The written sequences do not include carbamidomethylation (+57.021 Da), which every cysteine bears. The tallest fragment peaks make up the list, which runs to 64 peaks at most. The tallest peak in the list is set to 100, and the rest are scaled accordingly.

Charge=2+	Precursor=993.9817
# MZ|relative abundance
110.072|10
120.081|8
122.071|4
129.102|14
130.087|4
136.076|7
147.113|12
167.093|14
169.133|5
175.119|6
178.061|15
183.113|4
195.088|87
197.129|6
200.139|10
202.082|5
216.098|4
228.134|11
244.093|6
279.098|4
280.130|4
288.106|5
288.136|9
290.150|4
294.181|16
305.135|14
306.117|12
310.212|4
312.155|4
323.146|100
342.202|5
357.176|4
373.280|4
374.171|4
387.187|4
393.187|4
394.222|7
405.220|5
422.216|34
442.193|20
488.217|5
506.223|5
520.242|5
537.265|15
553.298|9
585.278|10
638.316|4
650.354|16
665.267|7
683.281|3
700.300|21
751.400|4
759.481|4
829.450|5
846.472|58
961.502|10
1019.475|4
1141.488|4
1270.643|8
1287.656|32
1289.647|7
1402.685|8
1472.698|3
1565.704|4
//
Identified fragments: 147.11 [y1 +K], 294.18 [y2 +F], 537.27 [y4 +NE], 650.35 [y5 +L], 846.47 [y7 +PV], 961.50 [y8 +D], 1287.66 [y11 +PTQ], 1402.69 [y12 +D], 195.09 [b2 +GH], 323.15 [b3 +Q], 422.22 [b4 +V], 585.28 [b5 +Y], 700.30 [b6 +D], 1141.49 [b10], 129.10 [y1-H2O], 130.09 [y1-NH3], 520.24 [y4-NH3], 829.45 [y7-NH3], 1270.64 [y11-NH3], 305.14 [b3-H2O], 306.12 [b3-NH3], 683.28 [b6-NH3], 167.09 [a2], 394.22 [a4], 169.13 [PV-CO internal], 197.13 [PV internal], 200.14 [QV-CO internal], 216.10 [QD-CO internal], 228.13 [QV internal], 244.09 [QD internal], 279.10 [YD internal], 310.21 [PVL internal], 312.16 [DPV internal], 357.18 [LNE internal], 442.19 [DPTQ internal], 506.22 [QVYD internal], 553.30 [PVLNE internal], 638.32 [PTQDPV internal], 110.07 [Imm-H], 120.08 [Imm-F], 136.08 [Imm-Y]
Peptide: GHQVYDPTQDPVLNEFK, firm, 99%
PTMs: none
Mass error: +0.3 ppm
Matched intensity: 84%
Bonds covered: 11 of 16
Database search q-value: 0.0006
Observed mass: 1985.949 Da

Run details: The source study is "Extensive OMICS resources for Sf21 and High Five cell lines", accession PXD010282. Species in the dataset: Spodoptera frugiperda and Trichoplusia ni. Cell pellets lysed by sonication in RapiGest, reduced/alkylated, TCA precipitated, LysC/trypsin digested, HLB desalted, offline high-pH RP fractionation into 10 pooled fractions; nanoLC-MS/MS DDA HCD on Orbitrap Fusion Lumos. Sample conditions: strain: Sf21; material: cells; extract: tryptic peptides, high pH reversed-phase prefractionated; method: MaxQuant Andromeda peak list, HCD FTMS. The enzyme used for digestion was trypsin. These are deconvoluted peaks, so an ion of higher charge, the precursor included, can appear at its 1+ m/z.